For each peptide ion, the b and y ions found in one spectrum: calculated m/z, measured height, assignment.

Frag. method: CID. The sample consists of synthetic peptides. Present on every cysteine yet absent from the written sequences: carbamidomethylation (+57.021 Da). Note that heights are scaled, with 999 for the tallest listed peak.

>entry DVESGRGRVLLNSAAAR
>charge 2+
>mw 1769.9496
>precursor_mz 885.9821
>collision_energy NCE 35
mass/charge;intensity;Ion
317.1932;7;y3+
344.1452;4;b3+
388.2303;5;y4+
408.2403;3;y8++
429.2148;1;b8++
431.1772;13;b4+
475.2623;29;y5+
478.7491;3;b9++
488.1987;3;b5+
535.8251;11;y10++
564.3358;16;y11++
589.3052;10;y6+
644.2998;46;b6+
648.8546;14;b12++
692.3706;9;b13++
701.3213;18;b7+
702.3893;17;y7+
714.4131;341;y14++
727.8892;16;b14++
763.4077;33;b15++
778.9344;20;y15++
798.9263;181;b16++
815.4734;23;y8+
828.4686;999;y16++
857.4224;98;b8+
914.5418;48;y9+
956.4908;6;b9+
1069.5748;4;b10+
1070.6429;13;y10+
1127.6643;49;y11+
1182.6589;10;b11+
1283.7655;2;y12+
1296.7019;24;b12+
1340.7870;2;y13+
1383.7339;1;b13+
1427.8190;3;y14+
1454.7710;4;b14+
1525.8081;6;b15+
1556.8616;1;y15+
1596.8452;26;b16+

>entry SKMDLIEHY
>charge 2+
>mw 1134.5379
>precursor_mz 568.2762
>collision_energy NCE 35
mass/charge;intensity;Ion
182.0812;15;y1+
216.1343;216;b2+
281.1370;1;y4++
288.1465;29;b5++
319.1401;177;y2+
347.1747;130;b3+
395.1925;1;y6++
409.2098;8;b7++
448.1827;212;y3+
460.7128;20;y7++
462.2017;172;b4+
477.7393;560;b8++
524.7603;111;y8++
561.2667;159;y4+
575.2858;41;b5+
674.3508;224;y5+
688.3698;199;b6+
789.3777;435;y6+
817.4124;163;b7+
920.4182;999;y7+
954.4713;74;b8+

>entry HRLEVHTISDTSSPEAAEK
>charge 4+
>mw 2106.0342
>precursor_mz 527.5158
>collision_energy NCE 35
mass/charge;intensity;Ion
174.0999;1;y3++
179.4362;3;b4+++
204.1293;4;b3++
209.6185;4;y4++
212.4590;5;b5+++
258.1453;11;b6+++
268.6506;6;b4++
274.1397;4;y5++
276.1554;9;y2+
291.8279;3;b7+++
294.1673;3;b2+
318.1848;3;b5++
322.6661;999;y6++
329.5225;14;b8+++
347.1925;24;y3+
366.1821;287;y7++
386.7143;17;b6++
396.8755;27;b10+++
407.2514;5;b3+
409.6982;67;y8++
418.2296;59;y4+
430.5581;256;b11+++
437.2381;14;b7++
460.2220;226;y9++
488.5794;288;b13+++
517.7355;15;y10++
536.2939;24;b4+
537.2961;13;b9++
547.2722;44;y5+
561.2515;15;y11++
563.9445;49;b15+++
567.6039;6;y16+++
587.6236;36;b16+++
594.8096;98;b10++
605.2986;15;y17+++
611.3026;47;b17+++
635.3624;13;b5+
644.3250;806;y6+
645.3335;540;b11++
654.3168;65;b18+++
657.3323;12;y18+++
668.3174;12;y13++
688.8495;390;b12++
731.3570;189;y7+
732.3655;695;b13++
772.4213;6;b6+
786.3810;5;y15++
818.3890;53;y8+
845.4132;7;b15++
873.4689;1;b7+
907.4443;10;y17++
916.4503;2;b17++
919.4367;3;y9+
985.4949;1;y18++
986.5530;1;b8+
1034.4636;1;y10+
1121.4957;3;y11+

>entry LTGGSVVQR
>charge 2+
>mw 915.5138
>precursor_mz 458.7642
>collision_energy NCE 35
mass/charge;intensity;Ion
175.1190;77;y1+
215.1390;288;b2+
251.1608;5;y4++
272.1605;20;b3+
294.6768;8;y5++
303.1775;93;y2+
323.1876;8;y6++
329.1819;25;b4+
351.6983;38;y7++
402.2221;438;y8++
402.2459;438;y3+
416.2140;41;b5+
501.3144;136;y4+
515.2824;70;b6+
588.3464;81;y5+
614.3508;27;b7+
645.3679;82;y6+
702.3893;999;y7+
742.4094;29;b8+
803.4370;84;y8+

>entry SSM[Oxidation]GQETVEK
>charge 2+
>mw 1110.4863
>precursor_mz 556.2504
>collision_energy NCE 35
mass/charge;intensity;Ion
175.0713;18;b2+
276.1554;155;y2+
303.1607;3;y5++
322.1067;56;b3+
367.1900;3;y6++
375.2238;98;y3+
379.1282;35;b4+
469.2184;999;y8++
476.2715;212;y4+
507.1868;84;b5+
512.7344;227;y9++
605.3141;217;y5+
636.2294;71;b6+
733.3727;71;y6+
737.2770;40;b7+
790.3941;607;y7+
836.3455;100;b8+
937.4295;153;y8+
965.3881;126;b9+
1024.4615;3;y9+

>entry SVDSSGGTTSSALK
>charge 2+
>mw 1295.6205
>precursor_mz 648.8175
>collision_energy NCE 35
mass/charge;intensity;Ion
187.1077;53;b2+
260.1969;60;y2+
302.1347;228;b3+
331.2340;108;y3+
354.2003;6;y7++
389.1667;158;b4+
411.2218;68;y9++
418.2660;190;y4+
454.7378;65;y10++
476.1987;222;b5+
498.2538;256;y11++
505.2980;313;y5+
533.2202;132;b6+
555.7673;689;y12++
590.2416;388;b7+
605.3015;427;y13++
606.3457;535;y6+
691.2893;113;b8+
707.3934;192;y7+
764.4149;516;y8+
792.3370;105;b9+
821.4363;999;y9+
879.3690;284;b10+
908.4683;539;y10+
966.4011;37;b11+
995.5004;399;y11+
1037.4382;66;b12+
1110.5273;781;y12+
1150.5222;434;b13+
1209.5957;18;y13+

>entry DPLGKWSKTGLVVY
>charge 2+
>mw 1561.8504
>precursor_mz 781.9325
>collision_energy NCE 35
mass/charge;intensity;Ion
281.1496;13;y2+
326.1711;45;b3+
380.2180;6;y3+
383.1925;31;b4+
390.2367;1;y7++
456.7505;3;b8++
493.3021;6;y4+
507.2744;3;b9++
511.2875;45;b5+
526.7924;5;y9++
535.7851;19;b10++
550.3235;5;y5+
590.8398;10;y10++
592.3271;27;b11++
619.3506;36;y11++
641.8613;156;b12++
651.3712;21;y6+
675.8926;28;y12++
691.3956;470;b13++
697.3668;56;b6+
724.4190;999;y13++
784.3988;30;b7+
866.4982;55;y8+
912.4938;46;b8+
1013.5414;17;b9+
1052.5775;117;y9+
1070.5629;26;b10+
1180.6725;17;y10+
1183.6470;40;b11+
1237.6940;50;y11+
1282.7155;32;b12+
1350.7780;4;y12+
1381.7838;2;b13+
1447.8308;1;y13+

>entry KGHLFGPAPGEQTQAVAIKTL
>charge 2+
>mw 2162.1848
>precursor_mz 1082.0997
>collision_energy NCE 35
mass/charge;intensity;Ion
323.1826;11;b3+
361.2445;45;y3+
436.2667;34;b4+
474.3286;33;y4+
545.3657;55;y5+
546.2853;10;b11++
583.3351;108;b5+
601.3430;4;y11++
610.3146;8;b12++
640.3566;83;b6+
644.4341;25;y6+
660.8384;8;b13++
678.3801;7;y13++
715.4713;46;y7+
724.8677;55;b14++
737.4093;19;b7+
760.3862;150;b15++
762.4250;14;y15++
808.4464;288;b8+
809.9205;356;b16++
843.5298;18;y8+
845.4390;999;b17++
864.4700;13;y17++
901.9810;945;b18++
905.4992;21;b9+
944.5775;30;y9+
962.5207;20;b10+
966.0285;176;b19++
989.5414;100;y19++
1016.5524;688;b20++
1018.0522;197;y20++
1091.5632;74;b11+
1201.6787;12;y11+
1219.6218;54;b12+
1258.7002;12;y12+
1320.6696;41;b13+
1355.7529;213;y13+
1426.7900;16;y14+
1448.7281;80;b14+
1519.7653;103;b15+
1523.8428;114;y15+
1580.8643;191;y16+
1618.8336;284;b16+
1689.8707;167;b17+
1727.9326;89;y17+
1802.9548;200;b18+
1841.0167;30;y18+
1931.0498;2;b19+
1978.0757;1;y19+

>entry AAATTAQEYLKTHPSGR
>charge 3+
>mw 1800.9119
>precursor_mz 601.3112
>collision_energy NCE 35
mass/charge;intensity;Ion
175.1190;3;y1+
208.6162;4;y4++
214.1186;43;b3+
232.1404;2;y2+
277.1457;18;y5++
315.1663;52;b4+
319.1725;8;y3+
327.6695;29;y6++
391.7170;46;y7++
416.2140;321;b5+
416.2252;321;y4+
448.2591;16;y8++
487.2511;21;b6+
553.2841;51;y5+
594.3120;77;y10++
615.3097;9;b7+
625.3248;1;b12++
654.3318;47;y6+
658.3413;231;y11++
693.8542;727;b13++
693.8599;727;y12++
742.3806;4;b14++
744.3522;773;b8+
744.3837;773;y13++
782.4268;14;y7+
794.9075;755;y14++
814.4073;8;b16++
830.4261;999;y15++
865.9446;64;y16++
895.5108;6;y8+
907.4156;5;b9+
1020.4996;13;b10+
1058.5741;9;y9+
1148.5946;5;b11+
1187.6167;4;y10+
1249.6423;12;b12+
1386.7012;1;b13+
1386.7124;1;y12+

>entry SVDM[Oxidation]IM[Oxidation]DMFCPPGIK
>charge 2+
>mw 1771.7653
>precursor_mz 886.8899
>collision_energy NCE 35
mass/charge;intensity;Ion
260.1969;1;y2+
302.1347;4;b3+
317.2183;24;y3+
414.2711;79;y4+
449.1701;29;b4+
475.2354;8;y8++
511.3239;999;y5+
562.2542;39;b5+
606.2665;8;y10++
662.8085;44;y11++
671.3545;384;y6+
709.2896;58;b6+
736.3262;60;y12++
793.8397;312;y13++
818.4229;234;y7+
824.3165;76;b7+
843.3739;18;y14++
949.4634;75;y8+
955.3569;65;b8+
1064.4904;174;y9+
1102.4254;149;b9+
1211.5258;310;y10+
1262.4561;592;b10+
1324.6099;72;y11+
1359.5088;26;b11+
1456.5615;15;b12+
1471.6453;8;y12+
1513.5830;10;b13+
1626.6671;86;b14+